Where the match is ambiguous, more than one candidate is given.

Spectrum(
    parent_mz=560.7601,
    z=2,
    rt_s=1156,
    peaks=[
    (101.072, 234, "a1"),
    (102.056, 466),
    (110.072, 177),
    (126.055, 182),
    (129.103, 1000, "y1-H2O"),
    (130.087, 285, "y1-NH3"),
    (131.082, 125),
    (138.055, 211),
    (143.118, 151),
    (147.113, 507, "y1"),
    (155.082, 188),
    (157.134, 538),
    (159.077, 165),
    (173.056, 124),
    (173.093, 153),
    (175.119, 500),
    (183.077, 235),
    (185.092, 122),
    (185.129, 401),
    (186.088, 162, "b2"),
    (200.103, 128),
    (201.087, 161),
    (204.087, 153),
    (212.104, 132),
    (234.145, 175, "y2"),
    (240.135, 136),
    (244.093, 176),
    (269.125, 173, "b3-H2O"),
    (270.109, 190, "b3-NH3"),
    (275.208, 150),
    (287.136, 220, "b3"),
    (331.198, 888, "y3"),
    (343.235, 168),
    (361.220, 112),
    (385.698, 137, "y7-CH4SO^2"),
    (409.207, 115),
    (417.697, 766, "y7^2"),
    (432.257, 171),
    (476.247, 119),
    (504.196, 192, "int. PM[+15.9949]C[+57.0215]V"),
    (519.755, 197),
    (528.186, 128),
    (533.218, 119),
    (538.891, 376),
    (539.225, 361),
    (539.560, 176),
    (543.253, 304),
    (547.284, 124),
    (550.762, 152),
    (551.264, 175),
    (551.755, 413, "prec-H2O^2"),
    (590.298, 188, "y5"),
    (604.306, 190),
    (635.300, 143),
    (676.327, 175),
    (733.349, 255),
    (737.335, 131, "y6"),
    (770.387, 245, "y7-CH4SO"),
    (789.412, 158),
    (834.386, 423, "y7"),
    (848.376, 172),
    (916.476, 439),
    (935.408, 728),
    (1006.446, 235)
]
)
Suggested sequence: QGTPM[+15.9949]C[+57.0215]VPSK - 99%
Elemental formula: C45H77N13O16S2
Mass error: +0.3 ppm
Bond coverage: 7 of 9
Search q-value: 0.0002
From protein: Eukaryotic translation initiation factor 5B (Eif5b, Q05D44)
Residues: 1117-1126
Taxon: Mus musculus
Neutral mass: 1119.506 Da
Order not fixed by the main ion series: Q1-G2, C6-V7

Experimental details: The specimen is from Mus musculus. Sample conditions: strain: T. gondii ME49 expressing GFP and luciferase; material: bone marrow-derived dendritic cells; treatment: Toxoplasma gondii infection; time: 2 h post-infection. Proteins were digested with trypsin. The mass spectrometer used was Q Exactive HF, with HCD as the fragmentation method.